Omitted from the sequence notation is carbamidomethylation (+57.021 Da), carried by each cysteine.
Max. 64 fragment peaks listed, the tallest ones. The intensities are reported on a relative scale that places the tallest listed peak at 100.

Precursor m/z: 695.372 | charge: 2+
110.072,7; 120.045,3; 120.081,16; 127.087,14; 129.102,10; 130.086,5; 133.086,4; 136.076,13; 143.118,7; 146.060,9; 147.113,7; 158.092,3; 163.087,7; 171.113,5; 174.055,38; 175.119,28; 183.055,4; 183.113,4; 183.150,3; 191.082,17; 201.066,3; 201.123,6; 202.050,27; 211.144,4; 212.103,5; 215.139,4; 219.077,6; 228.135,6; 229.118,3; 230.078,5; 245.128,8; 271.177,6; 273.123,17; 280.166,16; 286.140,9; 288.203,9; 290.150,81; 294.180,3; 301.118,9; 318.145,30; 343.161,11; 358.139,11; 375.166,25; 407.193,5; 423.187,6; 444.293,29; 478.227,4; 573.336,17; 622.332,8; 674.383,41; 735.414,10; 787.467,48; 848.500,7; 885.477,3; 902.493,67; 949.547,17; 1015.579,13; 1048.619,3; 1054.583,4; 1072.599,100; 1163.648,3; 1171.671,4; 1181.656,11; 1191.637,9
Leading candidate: W[+31.9898]VGLDLTEGVLR
Match confidence: 0.90
Next best: none in contention
Modified residues: dioxidation on W1
Elemental formula: C62H100N16O20
Calculated monoisotopic mass: 1388.7300 Da
Bond coverage: 10 of 11
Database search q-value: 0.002
Measured neutral mass: 1388.729 Da
Order not fixed by the main ion series: G9-V10
Peak labels: 1072.599 [y10] | 290.150 [a2] | 902.493 [y8] | 787.467 [y7] | 674.383 [y6] | 318.145 [b2] | 444.293 [y4] | 175.119 [y1] | 375.166 [b3] | 191.082 [a1] | 573.336 [y5] | 1015.579 [y9] | 286.140 [internal GLD] | 288.203 [y2] | 143.118 [internal GL-CO] | 201.123 [internal LD-CO] | 271.177 [y2-NH3] | 171.113 [internal GL] | 1054.583 [y10-H2O] | 215.139 [internal LT] | 1171.671 [y11] | 229.118 [internal LD] | 158.092 [y1-NH3]

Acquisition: Species in the dataset: Spodoptera frugiperda and Trichoplusia ni. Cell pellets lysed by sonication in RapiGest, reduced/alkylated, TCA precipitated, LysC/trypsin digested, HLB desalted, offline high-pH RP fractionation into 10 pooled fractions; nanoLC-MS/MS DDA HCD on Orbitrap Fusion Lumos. Sample details: strain: Sf21; material: cells; extract: tryptic peptides, high pH reversed-phase prefractionated; method: MaxQuant Andromeda peak list, HCD FTMS. The proteins were cleaved with trypsin. Charge deconvolution was applied to those fragments whose charge was readable.